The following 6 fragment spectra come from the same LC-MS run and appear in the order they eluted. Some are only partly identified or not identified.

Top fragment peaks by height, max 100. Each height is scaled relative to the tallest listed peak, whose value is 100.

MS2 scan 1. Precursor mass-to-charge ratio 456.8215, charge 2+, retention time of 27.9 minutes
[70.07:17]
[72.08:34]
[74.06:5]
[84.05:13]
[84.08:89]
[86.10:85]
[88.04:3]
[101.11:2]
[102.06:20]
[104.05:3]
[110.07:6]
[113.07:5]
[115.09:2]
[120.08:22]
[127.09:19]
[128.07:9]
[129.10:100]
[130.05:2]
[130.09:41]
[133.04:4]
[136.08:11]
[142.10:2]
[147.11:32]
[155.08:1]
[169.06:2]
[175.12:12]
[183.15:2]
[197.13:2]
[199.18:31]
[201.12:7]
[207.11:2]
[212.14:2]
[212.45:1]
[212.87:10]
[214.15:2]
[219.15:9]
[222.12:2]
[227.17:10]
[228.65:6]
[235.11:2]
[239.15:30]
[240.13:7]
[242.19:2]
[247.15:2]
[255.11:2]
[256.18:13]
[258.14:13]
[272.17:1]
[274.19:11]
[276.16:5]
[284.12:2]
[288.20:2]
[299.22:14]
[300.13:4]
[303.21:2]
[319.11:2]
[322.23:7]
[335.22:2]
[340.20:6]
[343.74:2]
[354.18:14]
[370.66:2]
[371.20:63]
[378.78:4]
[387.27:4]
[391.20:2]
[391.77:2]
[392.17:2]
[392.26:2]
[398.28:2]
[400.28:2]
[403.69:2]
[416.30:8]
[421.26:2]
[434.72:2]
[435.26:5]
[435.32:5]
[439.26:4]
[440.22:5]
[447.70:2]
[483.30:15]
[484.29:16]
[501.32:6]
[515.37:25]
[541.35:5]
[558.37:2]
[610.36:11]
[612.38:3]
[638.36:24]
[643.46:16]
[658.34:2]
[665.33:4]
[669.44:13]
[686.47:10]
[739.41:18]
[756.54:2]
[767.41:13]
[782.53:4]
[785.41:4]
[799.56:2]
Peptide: ILK[+43.0058]VIRK 0.90
Mods: carbamylation on K3
Molecular formula: C42H81N13O9
Calculated mass: 911.6280 Da
Precursor mass error: +0.5 ppm
From protein: Histidine kinase/HSP90-like ATPase domain-containing protein (DPMN_094843, A0A9D4L5F0)
Position in protein: 398-404
Assignments: imm(V) at 72.08, imm(K-NH3) at 84.08, imm(L/I) at 86.10, imm(K) at 101.11, y1-H2O at 129.10, y1-NH3 at 130.09, y1 at 147.11, a2 at 199.18, b2 at 227.17, y2 at 303.21, y5-NH3++ at 335.22, y5++ at 343.74, y6-NH3++ at 391.77, b3 at 398.28, y6++ at 400.28, y3 at 416.30, y4 at 515.37, y5-NH3 at 669.44, y5 at 686.47, y6-NH3 at 782.53, y6 at 799.56

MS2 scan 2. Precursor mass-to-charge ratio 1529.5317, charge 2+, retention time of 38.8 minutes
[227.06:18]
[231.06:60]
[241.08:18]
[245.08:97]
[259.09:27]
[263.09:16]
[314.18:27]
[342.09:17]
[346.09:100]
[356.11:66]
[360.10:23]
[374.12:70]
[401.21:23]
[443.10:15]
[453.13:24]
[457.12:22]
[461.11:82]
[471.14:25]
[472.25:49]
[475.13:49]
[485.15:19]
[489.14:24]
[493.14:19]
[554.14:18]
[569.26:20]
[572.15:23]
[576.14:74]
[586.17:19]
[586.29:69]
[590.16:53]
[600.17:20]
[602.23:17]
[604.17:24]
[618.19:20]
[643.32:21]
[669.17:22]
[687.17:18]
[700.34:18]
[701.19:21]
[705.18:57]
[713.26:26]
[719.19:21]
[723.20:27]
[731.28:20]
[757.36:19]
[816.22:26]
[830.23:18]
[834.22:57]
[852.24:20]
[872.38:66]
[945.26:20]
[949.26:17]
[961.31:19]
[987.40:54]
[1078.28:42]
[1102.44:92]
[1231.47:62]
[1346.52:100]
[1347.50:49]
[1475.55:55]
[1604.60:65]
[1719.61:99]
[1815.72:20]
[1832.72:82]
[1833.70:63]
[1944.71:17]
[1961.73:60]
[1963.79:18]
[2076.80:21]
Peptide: KGGASANGGGDDDEDEEDLEDEEDDDDDE as its M+1 isotope 0.95
Mods: none
Molecular formula: C114H165N31O68
Calculated mass: 3056.0406 Da
From protein: HMG box domain-containing protein (DPMN_122294, A0A9D4JQ96)
Position in protein: 170-198
Assignments: int(DD) at 231.06, int(EE-H2O) at 241.08, y2-H2O at 245.08, int(EE) at 259.09, y2 at 263.09, b4 at 314.18, int(DDD) at 346.09, int(EDE-H2O) at 356.11, y3-H2O at 360.10, int(EDE) at 374.12, b5 at 401.21, int(DDDD) at 461.11, b6 at 472.25, y4-H2O at 475.13, int(DEDE) at 489.14, y4 at 493.14, b7-NH3 at 569.26, b7 at 586.29, y5-H2O at 590.16, b8 at 643.32, b9 at 700.34, y6-H2O at 705.18, y6 at 723.20, b10 at 757.36, y7-H2O at 834.22, y7 at 852.24, b11 at 872.38, b12 at 987.40, y9-H2O at 1078.28, b13 at 1102.44, b14 at 1231.47, b15 at 1346.52, b16 at 1475.55, b17 at 1604.60, b18 at 1719.61, b19 at 1832.72, b20-NH3 at 1944.71, b20 at 1961.73, b21 at 2076.80

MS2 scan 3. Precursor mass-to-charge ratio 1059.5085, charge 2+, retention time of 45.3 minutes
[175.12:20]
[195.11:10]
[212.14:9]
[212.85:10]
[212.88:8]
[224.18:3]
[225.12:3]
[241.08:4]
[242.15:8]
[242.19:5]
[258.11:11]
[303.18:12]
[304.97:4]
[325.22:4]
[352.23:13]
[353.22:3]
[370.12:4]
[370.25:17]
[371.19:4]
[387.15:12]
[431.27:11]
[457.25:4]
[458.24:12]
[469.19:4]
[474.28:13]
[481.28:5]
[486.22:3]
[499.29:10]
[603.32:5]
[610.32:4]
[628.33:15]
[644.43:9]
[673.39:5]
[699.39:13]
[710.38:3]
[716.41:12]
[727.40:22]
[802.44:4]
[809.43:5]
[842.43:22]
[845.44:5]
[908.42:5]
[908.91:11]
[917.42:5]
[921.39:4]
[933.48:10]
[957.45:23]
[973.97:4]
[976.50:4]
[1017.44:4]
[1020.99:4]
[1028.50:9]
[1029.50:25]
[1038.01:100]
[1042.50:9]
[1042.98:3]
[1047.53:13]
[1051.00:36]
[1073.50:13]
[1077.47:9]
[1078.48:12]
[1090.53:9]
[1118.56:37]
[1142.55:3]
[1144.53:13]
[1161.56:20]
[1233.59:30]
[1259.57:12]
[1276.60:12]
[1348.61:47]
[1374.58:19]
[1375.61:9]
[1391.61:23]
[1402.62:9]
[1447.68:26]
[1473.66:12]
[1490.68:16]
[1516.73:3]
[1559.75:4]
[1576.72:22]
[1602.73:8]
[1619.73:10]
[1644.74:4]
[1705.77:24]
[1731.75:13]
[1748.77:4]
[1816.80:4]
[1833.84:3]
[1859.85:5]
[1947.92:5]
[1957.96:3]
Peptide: KLQEEVDDANMELEK[+43.0058]QR 0.90
Mods: carbamylation on K15
Molecular formula: C86H144N26O34S
Calculated mass: 2117.0059 Da
Precursor mass error: -1.6 ppm
From protein: Myosin motor domain-containing protein (DPMN_026642, A0A9D4RDQ0)
Position in protein: 1317-1333
Assignments: y1 at 175.12, b2-H2O at 224.18, int(LQ) at 242.15, b2 at 242.19, int(QE) at 258.11, y2 at 303.18, b3-H2O at 352.23, b3-NH3 at 353.22, b3 at 370.25, int(LQE) at 371.19, int(QEE) at 387.15, y3-NH3 at 457.25, y3 at 474.28, b4-H2O at 481.28, int(QEEV) at 486.22, b4 at 499.29, y4 at 603.32, b5-H2O at 610.32, b5 at 628.33, b6-NH3 at 710.38, y5 at 716.41, b6 at 727.40, b7 at 842.43, y6 at 845.44, b15++ at 908.42, b15++ isotope at 908.91, b8 at 957.45, y7 at 976.50, b9 at 1028.50, parent-NH3++ at 1051.00, y8-NH3 at 1073.50, y8 at 1090.53, b10 at 1142.55, y9-NH3 at 1144.53, y9 at 1161.56, y10-NH3 at 1259.57, y10 at 1276.60, y11-NH3 at 1374.58, y11 at 1391.61, b12 at 1402.62, y12-NH3 at 1473.66, y12 at 1490.68, y13 at 1619.73, b14 at 1644.74, y14-NH3 at 1731.75, y14 at 1748.77

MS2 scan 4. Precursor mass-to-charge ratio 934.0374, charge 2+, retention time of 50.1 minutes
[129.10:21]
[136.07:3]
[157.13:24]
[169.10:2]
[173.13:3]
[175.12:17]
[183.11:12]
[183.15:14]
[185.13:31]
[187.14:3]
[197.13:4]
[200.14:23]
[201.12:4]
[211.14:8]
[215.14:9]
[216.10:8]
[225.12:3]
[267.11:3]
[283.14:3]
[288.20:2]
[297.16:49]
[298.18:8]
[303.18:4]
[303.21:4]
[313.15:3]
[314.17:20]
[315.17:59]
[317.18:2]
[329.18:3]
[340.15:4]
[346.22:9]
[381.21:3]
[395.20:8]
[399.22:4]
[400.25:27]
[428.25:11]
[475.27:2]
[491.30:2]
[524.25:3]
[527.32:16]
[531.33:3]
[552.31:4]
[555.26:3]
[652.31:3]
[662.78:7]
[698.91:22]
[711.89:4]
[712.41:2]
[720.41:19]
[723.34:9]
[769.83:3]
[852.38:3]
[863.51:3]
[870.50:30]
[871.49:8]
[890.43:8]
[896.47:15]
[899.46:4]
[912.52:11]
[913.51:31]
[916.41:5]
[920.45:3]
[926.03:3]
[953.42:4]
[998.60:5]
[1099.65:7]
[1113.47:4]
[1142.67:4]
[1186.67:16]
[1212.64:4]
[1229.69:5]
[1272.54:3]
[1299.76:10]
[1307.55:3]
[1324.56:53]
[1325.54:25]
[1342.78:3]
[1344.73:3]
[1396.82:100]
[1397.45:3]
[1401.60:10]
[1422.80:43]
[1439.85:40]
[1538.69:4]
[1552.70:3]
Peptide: no reliable match

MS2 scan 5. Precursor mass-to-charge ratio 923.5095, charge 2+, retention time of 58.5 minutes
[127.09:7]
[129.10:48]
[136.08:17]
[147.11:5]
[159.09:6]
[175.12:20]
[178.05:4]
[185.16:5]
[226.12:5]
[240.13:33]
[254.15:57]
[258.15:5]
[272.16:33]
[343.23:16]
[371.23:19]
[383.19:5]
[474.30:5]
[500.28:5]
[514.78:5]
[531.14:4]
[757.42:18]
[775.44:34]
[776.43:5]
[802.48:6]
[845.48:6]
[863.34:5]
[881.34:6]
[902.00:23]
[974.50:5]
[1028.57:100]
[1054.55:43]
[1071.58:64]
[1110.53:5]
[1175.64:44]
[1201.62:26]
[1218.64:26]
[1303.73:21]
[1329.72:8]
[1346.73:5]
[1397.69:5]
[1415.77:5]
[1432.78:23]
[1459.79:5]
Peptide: ASLVEKFPEAK[+43.0058]EISVR 0.75
Assignments: y1 at 175.12, int(EK-H2O) at 240.13, b3-H2O at 254.15, int(EK) at 258.15, b3 at 272.16, a4 at 343.23, b4 at 371.23, y4 at 474.30, b5 at 500.28, b7-H2O at 757.42, b7 at 775.44, y7 at 845.48, b10-H2O at 1054.55, y9 at 1071.58, y10-NH3 at 1201.62, y10 at 1218.64, y11-NH3 at 1329.72, y11 at 1346.73

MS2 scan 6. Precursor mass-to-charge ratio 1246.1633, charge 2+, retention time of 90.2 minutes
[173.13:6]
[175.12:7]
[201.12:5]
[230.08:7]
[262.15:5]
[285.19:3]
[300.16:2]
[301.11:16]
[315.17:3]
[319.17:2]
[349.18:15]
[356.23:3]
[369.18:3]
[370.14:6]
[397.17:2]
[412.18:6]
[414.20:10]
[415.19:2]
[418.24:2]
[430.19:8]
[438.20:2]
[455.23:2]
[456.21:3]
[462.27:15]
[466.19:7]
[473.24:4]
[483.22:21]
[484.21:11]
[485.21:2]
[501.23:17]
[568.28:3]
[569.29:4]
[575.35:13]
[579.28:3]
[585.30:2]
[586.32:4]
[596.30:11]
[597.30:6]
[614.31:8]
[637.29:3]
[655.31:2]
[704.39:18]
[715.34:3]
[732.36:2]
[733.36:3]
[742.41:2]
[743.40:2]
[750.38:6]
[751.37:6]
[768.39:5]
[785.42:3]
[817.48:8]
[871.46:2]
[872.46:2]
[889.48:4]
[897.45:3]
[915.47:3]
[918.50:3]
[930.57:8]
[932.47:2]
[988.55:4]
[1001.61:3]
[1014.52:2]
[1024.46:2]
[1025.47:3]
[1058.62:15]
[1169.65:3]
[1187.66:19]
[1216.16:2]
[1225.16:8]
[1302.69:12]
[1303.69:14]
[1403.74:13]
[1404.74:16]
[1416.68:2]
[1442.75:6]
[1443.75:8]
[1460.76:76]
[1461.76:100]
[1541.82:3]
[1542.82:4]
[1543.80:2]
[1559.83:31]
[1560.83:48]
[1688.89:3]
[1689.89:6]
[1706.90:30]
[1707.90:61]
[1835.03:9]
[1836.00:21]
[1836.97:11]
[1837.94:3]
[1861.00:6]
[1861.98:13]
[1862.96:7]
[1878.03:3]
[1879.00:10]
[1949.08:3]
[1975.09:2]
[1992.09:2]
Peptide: no reliable match

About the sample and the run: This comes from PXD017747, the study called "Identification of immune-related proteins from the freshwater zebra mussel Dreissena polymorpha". The sample under study is from Dreissena polymorpha. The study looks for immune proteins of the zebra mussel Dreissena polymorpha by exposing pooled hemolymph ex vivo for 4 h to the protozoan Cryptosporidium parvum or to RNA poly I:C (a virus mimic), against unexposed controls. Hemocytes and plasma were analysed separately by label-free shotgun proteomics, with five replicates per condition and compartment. The digestion used trypsin. For these measurements the instrument was Q Exactive HF.